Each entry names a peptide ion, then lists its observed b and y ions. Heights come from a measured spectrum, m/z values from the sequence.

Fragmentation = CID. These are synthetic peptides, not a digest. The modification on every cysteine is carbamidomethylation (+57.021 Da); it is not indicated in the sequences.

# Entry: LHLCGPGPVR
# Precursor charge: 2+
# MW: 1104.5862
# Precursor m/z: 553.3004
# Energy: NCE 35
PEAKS
175.119,30 y1
251.150,550 b2
274.187,40 y2
364.234,320 b3
371.240,30 y3
428.262,20 y4
496.758,510 y9^2
524.265,120 b4
525.314,130 y5
581.286,50 b5
582.336,230 y6
735.361,20 b7
742.366,530 y7
855.451,1000 y8
931.482,70 b9

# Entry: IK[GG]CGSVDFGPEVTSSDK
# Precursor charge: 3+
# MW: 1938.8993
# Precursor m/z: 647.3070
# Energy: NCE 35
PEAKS
262.140,30 y2
318.664,10 y6^2
330.660,10 b5^2
349.172,70 y3
356.229,100 b2
380.195,30 b6^2
383.185,30 y7^2
431.711,980 y8^2
436.204,230 y4
437.708,240 b7^2
460.222,400 y9^2
511.242,340 b8^2
516.260,110 b3
533.756,780 y10^2
537.251,420 y5
539.753,490 b9^2
573.281,50 b4
588.279,40 b10^2
591.270,260 y11^2
636.320,200 y6
652.801,10 b11^2
660.313,90 b5
684.320,50 y13^2
702.335,270 b12^2
712.831,50 y14^2
752.859,140 b13^2
759.382,230 b6
765.362,90 y7
792.846,130 y15^2
796.375,100 b14^2
839.891,70 b15^2
862.415,1000 y8
874.409,320 b7
897.404,100 b16^2
913.915,40 y16^2
919.437,740 y9
1021.477,210 b8
1066.505,130 y10
1078.499,270 b9
1181.532,60 y11

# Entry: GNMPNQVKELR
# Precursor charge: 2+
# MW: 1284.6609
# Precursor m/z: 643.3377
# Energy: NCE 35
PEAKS
288.203,380 y2
303.112,30 b3
400.165,20 b4
417.246,140 y3
443.759,20 y7^2
492.285,1000 y8^2
499.740,20 b9^2
514.208,80 b5
545.341,190 y4
557.805,390 y9^2
614.827,50 y10^2
741.335,50 b7
772.468,70 y6
869.430,30 b8
886.510,80 y7
983.563,590 y8
998.472,260 b9
1111.556,60 b10
1114.604,20 y9

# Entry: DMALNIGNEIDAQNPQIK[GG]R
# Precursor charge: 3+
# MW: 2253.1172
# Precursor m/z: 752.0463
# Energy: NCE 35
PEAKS
247.075,50 b2
318.112,90 b3
378.230,30 y5^2
417.257,20 y2
431.196,50 b4
435.251,10 y6^2
530.341,20 y3
534.799,30 y8^2
545.239,40 b5
592.313,30 y9^2
648.855,30 y10^2
658.399,140 y4
713.376,20 y11^2
715.344,20 b7
755.452,50 y5
770.397,100 y12^2
798.908,1000 y13^2
855.450,180 y14^2
869.495,30 y6
912.472,870 y15^2
958.430,10 b9
969.014,160 y16^2
997.554,30 y7
1004.532,440 y17^2
1068.591,20 y8
1071.514,10 b10
1183.618,10 y9

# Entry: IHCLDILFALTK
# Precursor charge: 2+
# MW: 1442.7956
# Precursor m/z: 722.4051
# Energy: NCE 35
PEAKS
248.160,30 y2
251.150,250 b2
361.245,40 y3
411.181,120 b3
432.282,50 y4
433.234,30 b7^2
524.265,50 b4
542.286,30 b9^2
579.350,100 y5
598.828,20 b10^2
639.292,60 b5
649.352,80 b11^2
665.863,560 y11^2
692.434,110 y6
752.376,80 b6
805.518,80 y7
865.460,90 b7
920.545,150 y8
1012.528,60 b8
1033.629,220 y9
1083.566,90 b9
1193.660,1000 y10
1196.650,90 b10
1297.697,30 b11

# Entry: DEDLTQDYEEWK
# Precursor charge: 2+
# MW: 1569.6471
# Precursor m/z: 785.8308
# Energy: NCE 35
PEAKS
245.077,80 b2
333.192,160 y2
360.104,430 b3
462.235,140 y3
473.188,220 b4
549.741,30 y8^2
574.235,290 b5
591.277,270 y4
663.796,100 y10^2
702.294,120 b6
728.317,10 y11^2
754.341,230 y5
817.321,90 b7
869.368,480 y6
980.384,200 b8
997.426,600 y7
1098.474,1000 y8
1109.427,130 b9
1211.558,150 y9
1238.469,190 b10
1326.585,180 y10
1424.549,250 b11